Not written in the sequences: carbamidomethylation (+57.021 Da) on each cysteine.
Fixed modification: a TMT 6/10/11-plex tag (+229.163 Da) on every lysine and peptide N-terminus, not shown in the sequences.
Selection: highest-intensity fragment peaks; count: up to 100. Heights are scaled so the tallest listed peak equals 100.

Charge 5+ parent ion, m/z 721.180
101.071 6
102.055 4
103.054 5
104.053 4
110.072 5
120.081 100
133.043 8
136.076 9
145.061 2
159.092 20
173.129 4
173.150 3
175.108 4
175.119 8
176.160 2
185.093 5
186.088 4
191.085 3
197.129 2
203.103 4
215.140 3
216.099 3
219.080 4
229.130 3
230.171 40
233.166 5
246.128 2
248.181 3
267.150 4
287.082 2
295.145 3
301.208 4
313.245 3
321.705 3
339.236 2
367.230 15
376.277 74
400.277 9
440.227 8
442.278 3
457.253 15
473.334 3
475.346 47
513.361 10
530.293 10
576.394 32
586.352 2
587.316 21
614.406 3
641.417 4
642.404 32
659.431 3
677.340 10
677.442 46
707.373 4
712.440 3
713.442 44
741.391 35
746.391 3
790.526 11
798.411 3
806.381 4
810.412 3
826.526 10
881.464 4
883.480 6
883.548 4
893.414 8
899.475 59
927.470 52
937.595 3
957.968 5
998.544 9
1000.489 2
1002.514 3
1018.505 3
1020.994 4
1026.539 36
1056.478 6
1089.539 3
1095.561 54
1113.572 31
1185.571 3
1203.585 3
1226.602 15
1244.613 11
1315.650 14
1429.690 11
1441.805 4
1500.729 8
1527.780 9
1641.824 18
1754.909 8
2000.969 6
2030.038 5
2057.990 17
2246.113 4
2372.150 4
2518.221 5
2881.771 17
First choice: HYGPGWVSMANAGKDTN[Deamidated]GSQFFITTVK (fairly high, 90%)
Modified residues: deamidation on N17
Elemental formula: C155[13C]12H252N37[15N]3O46S
Theoretical neutral mass: 3600.8644 Da
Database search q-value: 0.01
Protein match: Peptidyl-prolyl cis-trans isomerase B (PPIB, P23284)
Residues: 132-158
Taxon: Homo sapiens
Observed mass: 3600.864 Da
Fragment annotation:
101.071	immonium Q
104.053	immonium M
110.072	immonium H
120.081	immonium F
136.076	immonium Y
145.061	int(GS)
159.092	immonium W
175.108	int(TT-CO)
185.093	int(TT-H2O)
186.088	int(AN)
191.085	int(SM-CO)
197.129	int(IT-H2O)
203.103	int(TT)
215.140	int(IT)
216.099	int(SQ)
219.080	int(SM)
230.171	intact tag
267.150	int(FF-CO)
295.145	int(FF)
367.230	b1
376.277	y1
440.227	int(PGWV)
475.346	y2
530.293	b2
576.394	y3
587.316	b3
659.431	y4-H2O
677.442	y4
741.391	b5
790.526	y5
899.475	a6
927.470	b6
937.595	y6
998.544	a7
1026.539	b7
1095.561	b8-H2O
1113.572	b8
1226.602	b9-H2O
1244.613	b9
1315.650	b10
1429.690	b11
1500.729	b12
2030.038	b15
2246.113	b17
2372.150	b19-H2O
2518.221	b20

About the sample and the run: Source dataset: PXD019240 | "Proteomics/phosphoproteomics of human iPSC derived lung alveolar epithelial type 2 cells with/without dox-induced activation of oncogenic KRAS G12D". Species sampled: Homo sapiens. Conditions of this sample: strain: iPSC line with NKX2-1 GFP and SFTPC tdTomato reporters; material: iPSC-derived alveolar epithelial type 2 cells; genotype: doxycycline-inducible KRAS G12D in AAVS1; extract: whole proteome; tmt mix: doxycycline vs vehicle. Proteins were subjected to digestion with trypsin. Instrument = Q Exactive HF-X. These are deconvoluted peaks, so an ion of higher charge, the precursor included, can appear at its 1+ m/z.